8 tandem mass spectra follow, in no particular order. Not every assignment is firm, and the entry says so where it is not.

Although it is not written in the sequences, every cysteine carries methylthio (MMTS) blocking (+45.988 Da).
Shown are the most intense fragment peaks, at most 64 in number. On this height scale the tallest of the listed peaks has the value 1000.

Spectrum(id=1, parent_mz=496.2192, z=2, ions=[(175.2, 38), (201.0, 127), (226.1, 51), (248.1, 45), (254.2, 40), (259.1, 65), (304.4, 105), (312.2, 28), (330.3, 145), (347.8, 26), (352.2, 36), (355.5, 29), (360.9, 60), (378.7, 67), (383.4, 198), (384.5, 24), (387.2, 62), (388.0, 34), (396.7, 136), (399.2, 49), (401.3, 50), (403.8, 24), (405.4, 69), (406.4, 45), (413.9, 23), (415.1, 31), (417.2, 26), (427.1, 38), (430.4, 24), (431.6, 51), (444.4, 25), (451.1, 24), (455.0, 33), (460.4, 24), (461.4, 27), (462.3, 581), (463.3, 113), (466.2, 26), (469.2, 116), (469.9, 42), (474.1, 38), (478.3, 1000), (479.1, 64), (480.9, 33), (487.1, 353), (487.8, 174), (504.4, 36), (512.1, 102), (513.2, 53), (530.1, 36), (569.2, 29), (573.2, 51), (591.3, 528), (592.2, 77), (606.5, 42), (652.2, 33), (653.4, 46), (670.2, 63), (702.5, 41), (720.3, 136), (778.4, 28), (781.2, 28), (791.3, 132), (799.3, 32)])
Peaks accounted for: 254.2 b3-H2O, 487.1 precursor-H2O 2+, 591.3 y5, 592.2 y5 isotope, 720.3 y6
Putative peptide: SSPEATEDR - 0.40; else something unlisted - 0.60
Measured neutral mass: 990.424 Da

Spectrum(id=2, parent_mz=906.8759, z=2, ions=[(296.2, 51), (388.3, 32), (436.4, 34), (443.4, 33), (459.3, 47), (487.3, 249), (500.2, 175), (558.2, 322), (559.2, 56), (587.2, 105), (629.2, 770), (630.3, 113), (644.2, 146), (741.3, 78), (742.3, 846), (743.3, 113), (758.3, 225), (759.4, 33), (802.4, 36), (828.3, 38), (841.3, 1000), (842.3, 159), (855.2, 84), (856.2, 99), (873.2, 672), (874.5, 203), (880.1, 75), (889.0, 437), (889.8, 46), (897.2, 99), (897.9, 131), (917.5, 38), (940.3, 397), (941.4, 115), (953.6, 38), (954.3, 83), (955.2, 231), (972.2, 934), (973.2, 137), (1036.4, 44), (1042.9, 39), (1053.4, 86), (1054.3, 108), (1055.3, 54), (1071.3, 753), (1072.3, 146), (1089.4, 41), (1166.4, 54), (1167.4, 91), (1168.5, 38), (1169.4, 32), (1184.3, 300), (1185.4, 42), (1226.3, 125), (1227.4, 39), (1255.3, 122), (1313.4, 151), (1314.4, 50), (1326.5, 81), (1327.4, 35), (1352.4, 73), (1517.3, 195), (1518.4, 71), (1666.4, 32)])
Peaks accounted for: nothing assigned
Putative peptide: unidentified
Measured neutral mass: 1811.737 Da

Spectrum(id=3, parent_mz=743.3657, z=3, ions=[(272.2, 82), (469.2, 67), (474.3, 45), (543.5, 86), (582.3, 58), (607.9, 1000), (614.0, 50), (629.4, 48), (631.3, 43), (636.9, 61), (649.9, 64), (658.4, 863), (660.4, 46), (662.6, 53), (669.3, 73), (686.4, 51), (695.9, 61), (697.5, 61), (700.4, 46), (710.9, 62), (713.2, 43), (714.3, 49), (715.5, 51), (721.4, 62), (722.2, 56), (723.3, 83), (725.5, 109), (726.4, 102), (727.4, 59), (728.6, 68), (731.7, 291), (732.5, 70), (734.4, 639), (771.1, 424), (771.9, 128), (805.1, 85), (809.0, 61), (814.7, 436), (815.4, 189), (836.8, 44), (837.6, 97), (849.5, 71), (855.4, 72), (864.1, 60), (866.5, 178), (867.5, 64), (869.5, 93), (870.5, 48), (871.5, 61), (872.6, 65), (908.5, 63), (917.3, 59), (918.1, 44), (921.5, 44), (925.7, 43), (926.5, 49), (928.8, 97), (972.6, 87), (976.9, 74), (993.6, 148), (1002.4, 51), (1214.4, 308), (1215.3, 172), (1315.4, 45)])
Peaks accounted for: nothing assigned
Putative peptide: none found
Measured neutral mass: 2227.075 Da

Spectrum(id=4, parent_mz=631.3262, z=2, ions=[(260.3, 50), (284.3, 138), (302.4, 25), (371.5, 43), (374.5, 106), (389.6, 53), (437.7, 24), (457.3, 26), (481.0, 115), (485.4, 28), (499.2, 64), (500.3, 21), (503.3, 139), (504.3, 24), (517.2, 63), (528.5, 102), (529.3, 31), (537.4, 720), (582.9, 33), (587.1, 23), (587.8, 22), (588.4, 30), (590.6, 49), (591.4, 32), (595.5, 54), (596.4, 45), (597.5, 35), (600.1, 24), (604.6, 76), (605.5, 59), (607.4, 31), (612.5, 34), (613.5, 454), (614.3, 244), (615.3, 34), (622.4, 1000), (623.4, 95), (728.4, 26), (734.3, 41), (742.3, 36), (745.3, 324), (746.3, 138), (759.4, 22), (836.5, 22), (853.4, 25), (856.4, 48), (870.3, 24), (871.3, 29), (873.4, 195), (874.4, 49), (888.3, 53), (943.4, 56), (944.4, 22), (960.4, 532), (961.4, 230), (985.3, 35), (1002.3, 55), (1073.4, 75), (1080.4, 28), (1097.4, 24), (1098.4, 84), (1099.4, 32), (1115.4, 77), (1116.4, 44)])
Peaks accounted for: 260.3 y2, 284.3 b3-H2O, 481.0 y8 2+, 499.2 b5-H2O, 503.3 y4, 504.3 y4 isotope, 517.2 b5, 528.5 y9-H2O 2+, 537.4 y9 2+, 622.4 precursor-H2O 2+, 728.4 y6-NH3, 742.3 b7-NH3, 745.3 y6, 746.3 y6 isotope, 759.4 b7, 856.4 y7-NH3, 870.3 b8-H2O, 871.3 b8-NH3, 873.4 y7, 874.4 y7 isotope, 888.3 b8, 943.4 y8-NH3, 944.4 y8-NH3 isotope, 960.4 y8, 961.4 y8 isotope, 985.3 b9-NH3, 1002.3 b9, 1073.4 y9, 1098.4 b10-NH3, 1099.4 b10-NH3 isotope, 1115.4 b10, 1116.4 b10 isotope
Putative peptide: STLSQNQENLK - 0.90
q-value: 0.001 | Measured neutral mass: 1260.638 Da

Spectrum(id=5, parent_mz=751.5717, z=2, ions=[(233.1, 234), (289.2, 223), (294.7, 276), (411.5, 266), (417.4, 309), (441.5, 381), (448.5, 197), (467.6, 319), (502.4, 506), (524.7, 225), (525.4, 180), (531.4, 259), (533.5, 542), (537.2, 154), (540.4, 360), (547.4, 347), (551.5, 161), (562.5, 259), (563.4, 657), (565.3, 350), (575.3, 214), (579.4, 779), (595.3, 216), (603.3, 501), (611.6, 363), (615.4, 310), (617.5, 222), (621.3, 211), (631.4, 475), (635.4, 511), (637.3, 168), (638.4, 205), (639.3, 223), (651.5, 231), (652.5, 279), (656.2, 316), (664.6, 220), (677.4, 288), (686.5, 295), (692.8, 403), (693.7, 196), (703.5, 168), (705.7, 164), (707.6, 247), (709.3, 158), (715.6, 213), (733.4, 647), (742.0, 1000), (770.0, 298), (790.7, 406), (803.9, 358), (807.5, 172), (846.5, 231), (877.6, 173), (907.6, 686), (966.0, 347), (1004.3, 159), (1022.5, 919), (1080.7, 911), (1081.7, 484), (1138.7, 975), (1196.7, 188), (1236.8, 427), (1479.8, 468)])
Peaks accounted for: nothing assigned
Putative peptide: no confident match
Measured neutral mass: 1501.129 Da

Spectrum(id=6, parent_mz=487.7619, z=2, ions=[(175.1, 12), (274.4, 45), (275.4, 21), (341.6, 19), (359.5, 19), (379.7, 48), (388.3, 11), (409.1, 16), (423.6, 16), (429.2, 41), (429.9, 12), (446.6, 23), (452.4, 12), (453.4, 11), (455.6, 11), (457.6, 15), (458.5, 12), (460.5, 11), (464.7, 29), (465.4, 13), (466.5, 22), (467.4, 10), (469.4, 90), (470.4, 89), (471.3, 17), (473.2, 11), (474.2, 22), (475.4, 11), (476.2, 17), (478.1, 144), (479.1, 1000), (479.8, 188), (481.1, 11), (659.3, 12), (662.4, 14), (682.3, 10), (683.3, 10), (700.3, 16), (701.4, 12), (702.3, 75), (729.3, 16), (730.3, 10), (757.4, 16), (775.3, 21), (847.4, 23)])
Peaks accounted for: 479.1 precursor-H2O 2+, 775.3 y6
Putative peptide: QAIEEEKK - 0.65; else something unlisted - 0.35
Measured neutral mass: 973.509 Da

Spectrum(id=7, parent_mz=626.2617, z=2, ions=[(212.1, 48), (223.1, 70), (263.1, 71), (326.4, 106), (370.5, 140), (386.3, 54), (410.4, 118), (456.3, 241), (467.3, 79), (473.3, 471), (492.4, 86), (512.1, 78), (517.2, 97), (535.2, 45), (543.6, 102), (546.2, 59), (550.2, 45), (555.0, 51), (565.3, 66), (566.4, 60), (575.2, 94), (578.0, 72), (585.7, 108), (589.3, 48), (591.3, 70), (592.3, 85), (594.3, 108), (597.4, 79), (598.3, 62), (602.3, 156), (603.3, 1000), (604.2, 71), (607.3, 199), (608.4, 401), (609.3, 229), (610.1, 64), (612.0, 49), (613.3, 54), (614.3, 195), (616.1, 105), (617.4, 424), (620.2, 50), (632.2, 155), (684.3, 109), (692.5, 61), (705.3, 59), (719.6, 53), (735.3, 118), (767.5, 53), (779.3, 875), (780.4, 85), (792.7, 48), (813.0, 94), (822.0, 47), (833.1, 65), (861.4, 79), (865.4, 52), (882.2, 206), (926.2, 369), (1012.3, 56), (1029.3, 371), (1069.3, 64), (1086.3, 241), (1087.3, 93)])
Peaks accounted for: nothing assigned
Putative peptide: not identified
Measured neutral mass: 1250.509 Da

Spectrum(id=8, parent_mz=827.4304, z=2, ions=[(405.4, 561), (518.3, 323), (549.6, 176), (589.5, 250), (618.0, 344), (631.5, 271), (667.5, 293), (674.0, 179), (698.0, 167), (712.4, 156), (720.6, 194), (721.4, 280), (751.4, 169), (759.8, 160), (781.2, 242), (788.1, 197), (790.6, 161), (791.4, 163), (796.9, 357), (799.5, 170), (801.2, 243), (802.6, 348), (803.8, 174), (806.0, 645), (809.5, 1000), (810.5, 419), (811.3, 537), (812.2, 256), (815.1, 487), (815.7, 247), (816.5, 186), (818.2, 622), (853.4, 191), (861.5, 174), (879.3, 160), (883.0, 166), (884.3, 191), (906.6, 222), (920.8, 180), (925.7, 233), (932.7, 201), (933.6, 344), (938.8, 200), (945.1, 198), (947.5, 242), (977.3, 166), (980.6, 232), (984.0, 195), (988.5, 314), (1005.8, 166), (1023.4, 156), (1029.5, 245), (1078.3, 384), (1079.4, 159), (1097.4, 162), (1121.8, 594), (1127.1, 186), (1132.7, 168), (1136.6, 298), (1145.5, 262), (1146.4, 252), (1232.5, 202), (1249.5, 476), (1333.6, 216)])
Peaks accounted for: nothing assigned
Putative peptide: no confident match
Measured neutral mass: 1652.846 Da

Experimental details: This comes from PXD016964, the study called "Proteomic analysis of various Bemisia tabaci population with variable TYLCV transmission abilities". The sample analysed here came from Bemisia tabaci. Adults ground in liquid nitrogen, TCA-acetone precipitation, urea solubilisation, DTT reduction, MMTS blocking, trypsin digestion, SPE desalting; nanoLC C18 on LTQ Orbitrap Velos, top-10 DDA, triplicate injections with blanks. The protease used was trypsin. Spectra from LTQ Orbitrap Velos. Fragment tolerance: 0.5 m/z.